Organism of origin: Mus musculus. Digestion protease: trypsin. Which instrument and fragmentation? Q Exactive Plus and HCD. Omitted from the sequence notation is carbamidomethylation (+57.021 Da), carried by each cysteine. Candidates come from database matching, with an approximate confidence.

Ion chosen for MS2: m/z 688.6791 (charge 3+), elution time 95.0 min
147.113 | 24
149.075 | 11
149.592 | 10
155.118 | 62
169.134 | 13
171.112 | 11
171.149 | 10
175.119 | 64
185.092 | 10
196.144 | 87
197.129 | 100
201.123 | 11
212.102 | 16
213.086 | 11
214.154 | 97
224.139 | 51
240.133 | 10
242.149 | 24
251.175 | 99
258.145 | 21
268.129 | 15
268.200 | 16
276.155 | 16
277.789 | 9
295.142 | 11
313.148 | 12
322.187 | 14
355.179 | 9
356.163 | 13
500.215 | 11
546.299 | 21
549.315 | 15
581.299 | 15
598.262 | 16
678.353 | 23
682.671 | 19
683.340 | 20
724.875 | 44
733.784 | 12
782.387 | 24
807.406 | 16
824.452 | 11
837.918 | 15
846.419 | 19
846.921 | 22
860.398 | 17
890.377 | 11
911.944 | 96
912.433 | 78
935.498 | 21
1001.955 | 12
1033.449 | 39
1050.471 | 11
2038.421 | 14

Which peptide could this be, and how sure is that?
  QLMQDELDRKEEQVFR (99%)

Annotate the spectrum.
* 175.12 = y_1+
* 214.15 = a_2+
* 224.14 = b_2-H2O+
* 240.13 = internal KE-H2O
* 242.15 = b_2+
* 258.15 = internal KE
* 322.19 = y_2+
* 355.18 = b_3-H2O+
* 356.16 = b_3-NH3+
* 546.30 = y_8++
* 549.32 = y_4+
* 598.26 = b_5-H2O+
* 678.35 = y_5+
* 682.67 = parent-H2O+++
* 724.88 = y_11++
* 782.39 = y_12++
* 807.41 = y_6+
* 837.92 = y_13-NH3++
* 846.42 = y_13++
* 846.92 = y_13++ isotope
* 911.94 = y_14++
* 935.50 = y_7+

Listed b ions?
b2.